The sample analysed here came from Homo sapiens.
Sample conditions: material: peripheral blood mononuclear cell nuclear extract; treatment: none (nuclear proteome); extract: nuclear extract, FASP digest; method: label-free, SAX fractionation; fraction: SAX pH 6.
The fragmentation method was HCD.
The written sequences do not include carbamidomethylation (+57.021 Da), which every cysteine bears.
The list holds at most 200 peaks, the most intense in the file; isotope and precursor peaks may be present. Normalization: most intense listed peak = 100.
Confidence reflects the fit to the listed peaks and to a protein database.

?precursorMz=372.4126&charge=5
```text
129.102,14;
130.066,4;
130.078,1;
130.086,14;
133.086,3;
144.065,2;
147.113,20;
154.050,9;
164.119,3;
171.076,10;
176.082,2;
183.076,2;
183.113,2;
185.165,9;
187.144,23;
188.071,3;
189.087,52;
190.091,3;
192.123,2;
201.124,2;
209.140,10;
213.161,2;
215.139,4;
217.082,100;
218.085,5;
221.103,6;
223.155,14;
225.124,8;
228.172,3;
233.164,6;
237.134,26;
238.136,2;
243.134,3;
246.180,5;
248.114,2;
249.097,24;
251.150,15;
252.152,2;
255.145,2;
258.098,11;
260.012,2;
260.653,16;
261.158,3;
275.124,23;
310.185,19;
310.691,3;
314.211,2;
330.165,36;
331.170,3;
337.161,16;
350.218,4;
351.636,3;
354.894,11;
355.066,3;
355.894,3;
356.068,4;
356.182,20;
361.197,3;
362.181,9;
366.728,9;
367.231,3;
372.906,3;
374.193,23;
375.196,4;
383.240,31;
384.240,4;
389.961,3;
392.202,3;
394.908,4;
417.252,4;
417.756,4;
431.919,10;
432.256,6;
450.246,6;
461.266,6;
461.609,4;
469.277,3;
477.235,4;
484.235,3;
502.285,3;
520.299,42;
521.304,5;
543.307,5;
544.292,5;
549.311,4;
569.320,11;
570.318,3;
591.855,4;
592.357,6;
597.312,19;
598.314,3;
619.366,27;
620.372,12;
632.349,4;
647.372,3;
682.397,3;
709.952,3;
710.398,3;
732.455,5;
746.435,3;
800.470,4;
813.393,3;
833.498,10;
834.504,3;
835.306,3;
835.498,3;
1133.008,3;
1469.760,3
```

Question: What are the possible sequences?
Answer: SELFAQHIVTIVHHVK
Estimated confidence: 0.99

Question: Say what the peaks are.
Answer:
| m/z | ion |
|---|---|
| 129.102 | y1-H2O |
| 130.086 | y1-NH3 |
| 147.113 | y1 |
| 183.113 | internal-VT-H2O |
| 185.165 | internal-IV-CO |
| 187.144 | internal-TI-CO |
| 189.087 | a2 |
| 190.091 | a2 isotope |
| 192.123 | y3^2+ |
| 201.124 | internal-VT |
| 209.140 | internal-VH-CO |
| 213.161 | internal-IV |
| 215.139 | internal-TI |
| 217.082 | b2 |
| 218.085 | b2 isotope |
| 223.155 | internal-HI-CO |
| 225.124 | internal-EL-H2O |
| 228.172 | y2-H2O |
| 233.164 | internal-LF-CO |
| 237.134 | internal-VH |
| 238.136 | internal-VH isotope |
| 243.134 | internal-EL |
| 246.180 | y2 |
| 251.150 | internal-HI |
| 252.152 | internal-HI isotope |
| 260.653 | y4^2+ |
| 261.158 | internal-LF |
| 275.124 | internal-HH |
| 310.185 | y5^2+ |
| 310.691 | y5^2+ isotope |
| 330.165 | b3 |
| 331.170 | b3 isotope |
| 337.161 | internal-AQH |
| 350.218 | internal-HIV |
| 366.728 | y6^2+ |
| 367.231 | y6^2+ isotope |
| 374.193 | internal-VHH |
| 375.196 | internal-VHH isotope |
| 383.240 | y3 |
| 384.240 | y3 isotope |
| 394.908 | y10^3+ |
| 417.252 | y7^2+ |
| 450.246 | internal-AQHI |
| 477.235 | b4 |
| 502.285 | y4-H2O |
| 520.299 | y4 |
| 521.304 | y4 isotope |
| 591.855 | y10^2+ |
| 592.357 | y10^2+ isotope |
| 619.366 | y5 |
| 620.372 | y5 isotope |
| 647.372 | y11-NH3^2+ |
| 682.397 | y12-H2O^2+ |
| 732.455 | y6 |
| 813.393 | b7 |
| 833.498 | y7 |
| 834.504 | y7 isotope |

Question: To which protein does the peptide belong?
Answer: Thyroid hormone receptor-associated protein 3 (THRAP3, Q9Y2W1), residues 624 to 639.

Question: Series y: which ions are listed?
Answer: y1, y2, y3, y4, y5, y6, y7 and y10.